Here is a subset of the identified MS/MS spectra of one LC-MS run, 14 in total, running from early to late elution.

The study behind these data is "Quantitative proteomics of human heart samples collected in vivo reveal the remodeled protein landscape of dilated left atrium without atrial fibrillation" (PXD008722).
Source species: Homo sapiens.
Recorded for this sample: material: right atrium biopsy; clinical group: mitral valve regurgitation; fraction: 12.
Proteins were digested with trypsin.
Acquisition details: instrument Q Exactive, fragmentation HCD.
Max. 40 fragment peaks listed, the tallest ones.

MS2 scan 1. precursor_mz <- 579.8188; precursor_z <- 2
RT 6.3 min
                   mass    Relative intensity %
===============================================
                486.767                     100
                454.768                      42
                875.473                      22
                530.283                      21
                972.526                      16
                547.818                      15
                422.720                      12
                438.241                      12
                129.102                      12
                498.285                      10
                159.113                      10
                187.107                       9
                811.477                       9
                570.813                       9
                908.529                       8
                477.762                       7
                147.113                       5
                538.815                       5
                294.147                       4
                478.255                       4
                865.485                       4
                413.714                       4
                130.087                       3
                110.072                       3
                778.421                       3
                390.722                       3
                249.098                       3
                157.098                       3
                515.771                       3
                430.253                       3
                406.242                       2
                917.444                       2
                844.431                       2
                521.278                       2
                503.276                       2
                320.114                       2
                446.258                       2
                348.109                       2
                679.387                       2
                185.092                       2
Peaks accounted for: y8 2+ 486.767, y8-CH4SO 2+ 454.768, y7 875.473, y9 2+ 530.283, y8 972.526, prec-CH4SO 2+ 547.818, y7 2+ 438.241, y1-H2O 129.102, y9-CH4SO 2+ 498.285, a2 159.113, b2 187.107, y7-CH4SO 811.477, prec-H2O 2+ 570.813, y8-CH4SO 908.529, y8-H2O 2+ 477.762, y1 147.113, y2 294.147, y8-NH3 2+ 478.255, b8 865.485, y1-NH3 130.087, y6 778.421, internal SP-CO 157.098, y7-CH4SO 2+ 406.242, y9-H2O 2+ 521.278, internal PPKRAE 679.387, internal SP 185.092
Sequence: VSPPKRAEM(+15.99)K (confidence 99%)
Calculated mass: 1157.6227 Da; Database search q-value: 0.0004; Organism: Homo sapiens

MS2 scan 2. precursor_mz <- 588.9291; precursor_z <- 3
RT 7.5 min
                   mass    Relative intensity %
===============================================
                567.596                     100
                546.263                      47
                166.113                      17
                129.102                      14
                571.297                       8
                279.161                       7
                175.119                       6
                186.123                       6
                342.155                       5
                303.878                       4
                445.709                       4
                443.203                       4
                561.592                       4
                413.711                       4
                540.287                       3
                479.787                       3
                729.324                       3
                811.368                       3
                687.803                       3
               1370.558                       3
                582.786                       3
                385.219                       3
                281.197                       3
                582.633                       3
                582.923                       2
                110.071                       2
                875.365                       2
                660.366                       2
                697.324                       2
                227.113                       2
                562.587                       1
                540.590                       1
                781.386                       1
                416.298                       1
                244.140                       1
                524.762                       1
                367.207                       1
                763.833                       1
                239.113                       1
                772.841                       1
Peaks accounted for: prec-CH4SO 3+ 567.596, y2 2+ 166.113, y4 2+ 279.161, y1 175.119, y7 2+ 445.709, y7-CH4SO 2+ 413.711, y4-NH3 540.287, b9-CH4SO 811.368, y13 2+ 687.803, b14-CH4SO 1370.558, prec-H2O 3+ 582.923, b9 875.365, b2-NH3 227.113, b2 244.140
Sequence: SRM(+15.99)GPSGGEGM(+15.99)EPERR (confidence 90%)
Calculated mass: 1763.7679 Da; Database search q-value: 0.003; Organism: Homo sapiens

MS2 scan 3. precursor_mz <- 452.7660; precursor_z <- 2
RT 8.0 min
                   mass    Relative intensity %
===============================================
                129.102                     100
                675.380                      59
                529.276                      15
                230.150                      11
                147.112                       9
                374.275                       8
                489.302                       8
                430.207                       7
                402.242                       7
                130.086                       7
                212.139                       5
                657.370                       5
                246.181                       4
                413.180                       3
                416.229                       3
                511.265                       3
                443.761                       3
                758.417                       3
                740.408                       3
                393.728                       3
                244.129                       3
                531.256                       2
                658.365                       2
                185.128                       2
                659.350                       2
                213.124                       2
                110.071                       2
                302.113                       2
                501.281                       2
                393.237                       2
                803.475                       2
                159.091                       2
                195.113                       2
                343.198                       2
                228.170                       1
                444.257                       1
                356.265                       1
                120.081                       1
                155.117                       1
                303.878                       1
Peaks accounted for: y1-H2O 129.102, y5 675.380, internal WDKV 529.276, b2 230.150, y1 147.112, y3 374.275, y4 489.302, internal KWD 430.207, y6 2+ 402.242, y1-NH3 130.086, b2-H2O 212.139, y5-H2O 657.370, y2 246.181, b3 416.229, prec-H2O 2+ 443.761, b6 758.417, b6-H2O 740.408, y6-NH3 2+ 393.728, internal DK 244.129, b4 531.256, b5 659.350, b2-NH3 213.124, internal WD 302.113, y6-H2O 2+ 393.237, y6 803.475, immonium W 159.091, internal DKV 343.198, y2-H2O 228.170, y3-H2O 356.265
Sequence: TKWDKVK (confidence 99%)
Calculated mass: 903.5178 Da; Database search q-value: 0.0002; Organism: Homo sapiens

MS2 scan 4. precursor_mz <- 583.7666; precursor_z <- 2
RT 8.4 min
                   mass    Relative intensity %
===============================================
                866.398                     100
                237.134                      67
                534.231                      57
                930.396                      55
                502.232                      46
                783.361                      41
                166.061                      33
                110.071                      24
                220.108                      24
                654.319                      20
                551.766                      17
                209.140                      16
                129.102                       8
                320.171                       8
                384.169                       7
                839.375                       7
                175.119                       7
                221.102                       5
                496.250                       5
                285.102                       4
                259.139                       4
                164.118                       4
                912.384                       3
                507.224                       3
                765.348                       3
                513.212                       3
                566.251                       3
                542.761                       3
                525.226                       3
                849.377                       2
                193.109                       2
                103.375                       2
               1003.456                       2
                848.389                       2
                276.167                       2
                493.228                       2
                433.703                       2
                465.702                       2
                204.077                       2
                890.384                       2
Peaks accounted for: y8-CH4SO 866.398, b2 237.134, y9 2+ 534.231, y8 930.396, y9-CH4SO 2+ 502.232, y7 783.361, immonium H 110.071, y6 654.319, prec-CH4SO 2+ 551.766, a2 209.140, b3-CH4SO 320.171, b3 384.169, y1 175.119, y4 496.250, internal HM(+15.99) 285.102, y2-NH3 259.139, y8-H2O 912.384, y7-H2O 765.348, b4 513.212, y5-NH3 566.251, y9-H2O 2+ 525.226, y9-CH4SO 1003.456, y2 276.167, y8-CH4SO 2+ 433.703, y8 2+ 465.702
Sequence: VHM(+15.99)EASGYTR (confidence 99%)
Calculated mass: 1165.5186 Da; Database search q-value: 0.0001; Organism: Homo sapiens

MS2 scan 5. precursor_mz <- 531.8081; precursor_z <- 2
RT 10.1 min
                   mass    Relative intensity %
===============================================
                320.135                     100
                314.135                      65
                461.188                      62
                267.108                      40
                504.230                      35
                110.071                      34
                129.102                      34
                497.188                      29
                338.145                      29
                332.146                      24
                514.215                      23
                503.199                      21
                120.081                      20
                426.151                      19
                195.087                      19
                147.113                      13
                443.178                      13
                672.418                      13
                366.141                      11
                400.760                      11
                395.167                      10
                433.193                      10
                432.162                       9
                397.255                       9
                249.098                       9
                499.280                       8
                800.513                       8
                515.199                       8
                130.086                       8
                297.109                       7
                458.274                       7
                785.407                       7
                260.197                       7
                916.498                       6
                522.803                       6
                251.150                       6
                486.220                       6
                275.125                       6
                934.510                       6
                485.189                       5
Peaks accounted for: immonium H 110.071, y1-H2O 129.102, immonium F 120.081, y1 147.113, y5 672.418, y6 2+ 400.760, y3 397.255, y6 800.513, y1-NH3 130.086, y7 2+ 458.274, b6-H2O 785.407, y2 260.197, b7 916.498, prec-H2O 2+ 522.803
Sequence: FDKFKHLK (confidence 99%)
Calculated mass: 1061.6022 Da; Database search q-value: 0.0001

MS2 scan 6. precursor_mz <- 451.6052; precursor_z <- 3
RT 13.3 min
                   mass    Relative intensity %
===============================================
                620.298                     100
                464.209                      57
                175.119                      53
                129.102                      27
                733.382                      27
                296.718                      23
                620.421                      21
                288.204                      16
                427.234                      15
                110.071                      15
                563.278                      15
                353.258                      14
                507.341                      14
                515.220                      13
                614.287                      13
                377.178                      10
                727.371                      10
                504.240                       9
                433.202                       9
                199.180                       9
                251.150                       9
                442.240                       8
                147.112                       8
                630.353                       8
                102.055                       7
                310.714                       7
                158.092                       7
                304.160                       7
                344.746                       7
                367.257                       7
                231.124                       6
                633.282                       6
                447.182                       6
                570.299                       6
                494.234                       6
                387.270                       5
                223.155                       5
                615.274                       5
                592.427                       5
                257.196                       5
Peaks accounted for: y6 620.298, y4 464.209, y1 175.119, b2 2+ 129.102, y7 733.382, b5 620.421, immonium H 110.071, y5 563.278, b4 507.341, y3 377.178, internal HL 251.150, b5 2+ 310.714, y1-NH3 158.092, b6 2+ 367.257, y4-NH3 447.182, internal HL-CO 223.155, a5 592.427, b2 257.196
Sequence: KKHLLIGVSSDR (confidence 99%)
Calculated mass: 1351.7936 Da; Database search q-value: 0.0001; Organism: Homo sapiens

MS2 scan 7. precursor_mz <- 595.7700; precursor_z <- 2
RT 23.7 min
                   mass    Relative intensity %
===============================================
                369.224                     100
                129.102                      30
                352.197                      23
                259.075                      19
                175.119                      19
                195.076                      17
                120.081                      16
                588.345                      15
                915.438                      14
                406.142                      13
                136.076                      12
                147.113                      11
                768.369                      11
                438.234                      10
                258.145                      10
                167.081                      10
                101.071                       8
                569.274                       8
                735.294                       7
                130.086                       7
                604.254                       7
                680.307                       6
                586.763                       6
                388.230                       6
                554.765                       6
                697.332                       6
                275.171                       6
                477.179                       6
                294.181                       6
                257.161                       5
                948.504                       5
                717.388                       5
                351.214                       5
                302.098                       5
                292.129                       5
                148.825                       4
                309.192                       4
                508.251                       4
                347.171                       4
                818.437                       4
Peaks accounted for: y1-H2O 129.102, b2-NH3 259.075, immonium F 120.081, y7 915.438, b3-NH3 406.142, immonium Y 136.076, y1 147.113, y6 768.369, y3 438.234, y2-NH3 258.145, a1 101.071, y4 569.274, b6-H2O 735.294, y1-NH3 130.086, b5-H2O 604.254, y5-NH3 680.307, prec-H2O 2+ 586.763, y5 697.332, y2 275.171, b4-NH3 477.179, y2-H2O 257.161, internal FAQ 347.171
Sequence: QM(+15.99)FAQMYQK (confidence 99%)
Calculated mass: 1189.5260 Da; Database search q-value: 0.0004; Organism: Homo sapiens

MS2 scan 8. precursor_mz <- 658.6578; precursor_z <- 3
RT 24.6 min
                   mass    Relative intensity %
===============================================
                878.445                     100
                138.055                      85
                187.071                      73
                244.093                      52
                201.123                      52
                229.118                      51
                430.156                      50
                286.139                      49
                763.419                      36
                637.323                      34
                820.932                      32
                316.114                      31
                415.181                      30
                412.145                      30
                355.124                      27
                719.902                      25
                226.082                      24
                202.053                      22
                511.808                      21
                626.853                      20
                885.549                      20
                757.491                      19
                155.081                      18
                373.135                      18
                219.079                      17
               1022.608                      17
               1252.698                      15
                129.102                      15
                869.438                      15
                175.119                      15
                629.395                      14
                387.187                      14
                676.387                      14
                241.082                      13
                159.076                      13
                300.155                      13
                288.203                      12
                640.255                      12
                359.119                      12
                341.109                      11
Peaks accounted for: y15 2+ 878.445, y13 2+ 763.419, prec-CH4SO 3+ 637.323, y14 2+ 820.932, y12 2+ 719.902, y8 2+ 511.808, y10 2+ 626.853, y7 885.549, y6 757.491, b2-CH4SO 155.081, b2 219.079, y8 1022.608, y10 1252.698, y15-H2O 2+ 869.438, y1 175.119, y5 629.395, y11 2+ 676.387, y2 288.203
Sequence: AM(+15.99)DDSSVTEHQKVELLR (confidence 99%)
Calculated mass: 1972.9524 Da; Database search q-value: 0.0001; Organism: Homo sapiens

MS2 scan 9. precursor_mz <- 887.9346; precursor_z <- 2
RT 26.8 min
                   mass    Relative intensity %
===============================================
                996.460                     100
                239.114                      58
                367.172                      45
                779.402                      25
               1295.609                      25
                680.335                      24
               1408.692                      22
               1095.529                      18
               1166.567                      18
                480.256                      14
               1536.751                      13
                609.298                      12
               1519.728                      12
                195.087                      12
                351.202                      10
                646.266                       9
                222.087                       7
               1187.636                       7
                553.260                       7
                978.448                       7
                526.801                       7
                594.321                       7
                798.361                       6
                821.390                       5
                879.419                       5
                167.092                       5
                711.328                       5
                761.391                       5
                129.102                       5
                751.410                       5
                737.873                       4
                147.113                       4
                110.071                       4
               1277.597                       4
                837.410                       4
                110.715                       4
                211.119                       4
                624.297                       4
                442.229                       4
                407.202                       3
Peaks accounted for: y10 996.460, b2 239.114, b3 367.172, b7 779.402, y13 1295.609, b6 680.335, y14 1408.692, y11 1095.529, y12 1166.567, b4 480.256, y15 1536.751, b5 609.298, y15-NH3 1519.728, y3 351.202, y5 553.260, y10-H2O 978.448, y8 798.361, prec-NH3 2+ 879.419, y7 711.328, b7-H2O 761.391, y1-H2O 129.102, a7 751.410, y1 147.113, immonium H 110.071, y13-H2O 1277.597, y16 2+ 837.410, a2 211.119, y6 624.297, internal QIEA 442.229
Sequence: THQIEAVPTSSASDGFK (confidence 99%)
Calculated mass: 1773.8533 Da; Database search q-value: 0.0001; Organism: Homo sapiens

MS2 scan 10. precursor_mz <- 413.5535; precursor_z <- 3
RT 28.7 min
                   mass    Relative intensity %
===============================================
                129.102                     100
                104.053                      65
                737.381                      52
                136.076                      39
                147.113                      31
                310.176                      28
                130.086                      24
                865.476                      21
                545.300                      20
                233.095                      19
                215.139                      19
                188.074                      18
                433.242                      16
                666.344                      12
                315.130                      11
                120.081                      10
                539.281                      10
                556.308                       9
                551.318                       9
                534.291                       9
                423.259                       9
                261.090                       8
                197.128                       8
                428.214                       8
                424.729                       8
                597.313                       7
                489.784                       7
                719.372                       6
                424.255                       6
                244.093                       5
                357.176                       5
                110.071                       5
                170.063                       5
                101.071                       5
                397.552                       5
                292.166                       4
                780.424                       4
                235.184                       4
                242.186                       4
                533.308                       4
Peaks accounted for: y1-H2O 129.102, immonium M 104.053, y6 737.381, immonium Y 136.076, y1 147.113, y2 310.176, y1-NH3 130.086, y7 865.476, y9-H2O 2+ 545.300, a2 233.095, y7 2+ 433.242, y5 666.344, internal ADQ 315.130, y4 551.318, y4-NH3 534.291, y3 423.259, b2 261.090, internal ADQL 428.214, y7-NH3 2+ 424.729, y8 2+ 489.784, y6-H2O 719.372, internal DQ 244.093, internal DQL 357.176, immonium Q 101.071, y2-H2O 292.166, internal LK 242.186, y4-H2O 533.308
Sequence: MELKADQLYK (confidence 99%)
Calculated mass: 1237.6377 Da; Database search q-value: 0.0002

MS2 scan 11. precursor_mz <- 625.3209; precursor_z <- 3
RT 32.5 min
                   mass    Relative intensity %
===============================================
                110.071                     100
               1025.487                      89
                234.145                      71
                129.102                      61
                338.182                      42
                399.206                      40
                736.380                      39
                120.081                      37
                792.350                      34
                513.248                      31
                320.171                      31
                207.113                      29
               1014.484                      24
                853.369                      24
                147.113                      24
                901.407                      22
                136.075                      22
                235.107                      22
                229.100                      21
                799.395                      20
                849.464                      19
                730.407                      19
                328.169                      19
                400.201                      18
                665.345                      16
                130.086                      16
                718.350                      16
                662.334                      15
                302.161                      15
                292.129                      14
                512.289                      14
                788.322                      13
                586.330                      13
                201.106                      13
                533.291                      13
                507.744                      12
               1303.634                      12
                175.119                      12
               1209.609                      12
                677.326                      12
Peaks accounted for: immonium H 110.071, y9 1025.487, y2 234.145, y1-H2O 129.102, b3 338.182, internal PMVA 399.206, b7 736.380, y9 2+ 513.248, b3-H2O 320.171, y1 147.113, internal PM 229.100, y7 799.395, b8 849.464, internal PMV 328.169, y7 2+ 400.201, b6 665.345, y1-NH3 130.086, y6 662.334, internal PMVAI 512.289, internal PM-CO 201.106, y5 533.291, y11 1209.609, internal PEHEAL 677.326
Sequence: LSHPMVAIPEHEALDSK (confidence 99%)
Calculated mass: 1872.9404 Da; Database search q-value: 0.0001; Organism: Homo sapiens

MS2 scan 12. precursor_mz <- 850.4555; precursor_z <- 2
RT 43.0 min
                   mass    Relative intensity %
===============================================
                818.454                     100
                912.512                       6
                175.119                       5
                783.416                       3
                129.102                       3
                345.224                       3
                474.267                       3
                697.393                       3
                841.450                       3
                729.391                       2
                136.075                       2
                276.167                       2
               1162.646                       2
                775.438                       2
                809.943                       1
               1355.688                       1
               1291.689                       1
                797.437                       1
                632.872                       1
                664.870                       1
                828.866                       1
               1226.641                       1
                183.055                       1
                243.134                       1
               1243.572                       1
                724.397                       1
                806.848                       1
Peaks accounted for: prec-CH4SO 2+ 818.454, y8 912.512, y1 175.119, y3 345.224, y4 474.267, y12-CH4SO 2+ 697.393, prec-H2O 2+ 841.450, y12 2+ 729.391, b10-CH4SO 1162.646, b11 1355.688, b11-CH4SO 1291.689, y11-CH4SO 2+ 632.872, y11 2+ 664.870, b10 1226.641, b2 243.134, b6-CH4SO 724.397
Sequence: LEEM(+15.99)LRPLVEEGLR (confidence 90%)
Calculated mass: 1698.8975 Da; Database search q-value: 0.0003; Organism: Homo sapiens

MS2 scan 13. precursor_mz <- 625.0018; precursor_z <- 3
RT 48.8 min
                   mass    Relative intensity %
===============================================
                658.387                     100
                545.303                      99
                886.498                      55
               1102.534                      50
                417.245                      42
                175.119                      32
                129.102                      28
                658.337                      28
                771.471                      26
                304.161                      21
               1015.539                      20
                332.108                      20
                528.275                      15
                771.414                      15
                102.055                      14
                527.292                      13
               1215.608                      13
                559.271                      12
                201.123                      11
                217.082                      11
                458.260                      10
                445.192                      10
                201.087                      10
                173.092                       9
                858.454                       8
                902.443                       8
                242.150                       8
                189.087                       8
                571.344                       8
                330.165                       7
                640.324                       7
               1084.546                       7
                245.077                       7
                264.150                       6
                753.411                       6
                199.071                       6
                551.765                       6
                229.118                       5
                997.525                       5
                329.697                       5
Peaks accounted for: y5 658.387, y4 545.303, y7 886.498, b10 1102.534, y3 417.245, y1 175.119, b6 658.337, y6 771.471, y2 304.161, y8 1015.539, internal SED 332.108, y4-NH3 528.275, immonium E 102.055, y4-H2O 527.292, b11 1215.608, b5 559.271, internal LS 201.123, internal SE 217.082, internal KTEV 458.260, internal LSED 445.192, b2 201.087, a2 173.092, b8 858.454, internal LQ 242.150, internal SE-CO 189.087, internal TEV 330.165, b6-H2O 640.324, internal ED 245.077, y4-H2O 2+ 264.150, b7-H2O 753.411, internal SE-H2O 199.071, b10 2+ 551.765, internal EV 229.118, y8-H2O 997.525, y5 2+ 329.697
Sequence: AEKTEVLSEDLLQIER (confidence 99%)
Calculated mass: 1871.9840 Da; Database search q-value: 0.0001; Organism: Homo sapiens

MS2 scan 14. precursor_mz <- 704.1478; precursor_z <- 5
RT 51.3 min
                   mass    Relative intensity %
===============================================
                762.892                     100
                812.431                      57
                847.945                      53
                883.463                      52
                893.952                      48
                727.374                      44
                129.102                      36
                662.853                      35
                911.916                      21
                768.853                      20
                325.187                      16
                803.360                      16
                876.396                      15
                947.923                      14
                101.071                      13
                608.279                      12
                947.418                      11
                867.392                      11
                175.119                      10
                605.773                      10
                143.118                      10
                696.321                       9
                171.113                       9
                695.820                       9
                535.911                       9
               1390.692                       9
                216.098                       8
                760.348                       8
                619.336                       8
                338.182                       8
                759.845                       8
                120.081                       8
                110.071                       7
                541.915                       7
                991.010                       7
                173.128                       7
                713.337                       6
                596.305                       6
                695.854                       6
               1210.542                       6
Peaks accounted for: y12 2+ 762.892, y13 2+ 812.431, y14 2+ 847.945, y15 2+ 883.463, y11 2+ 727.374, y10 2+ 662.853, b16 2+ 911.916, b13 2+ 768.853, b14-H2O 2+ 803.360, b15 2+ 876.396, immonium Q 101.071, b16 3+ 608.279, b15-H2O 2+ 867.392, y1 175.119, b10 2+ 605.773, internal AV-CO 143.118, b12-H2O 2+ M+1 696.321, internal AV 171.113, b12-H2O 2+ 695.820, internal QS 216.098, b13-H2O 2+ M+1 760.348, y9 2+ 619.336, b3 338.182, b13-H2O 2+ 759.845, immonium F 120.081, immonium H 110.071, b14 3+ 541.915, y17 2+ 991.010, a2 173.128, b10 1210.542
Sequence: TVHQNSVFHC(+57.02)PTQSQAAVAESFEREQLLFR (confidence 90%)
Calculated mass: 3515.7004 Da; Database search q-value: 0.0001; Organism: Homo sapiens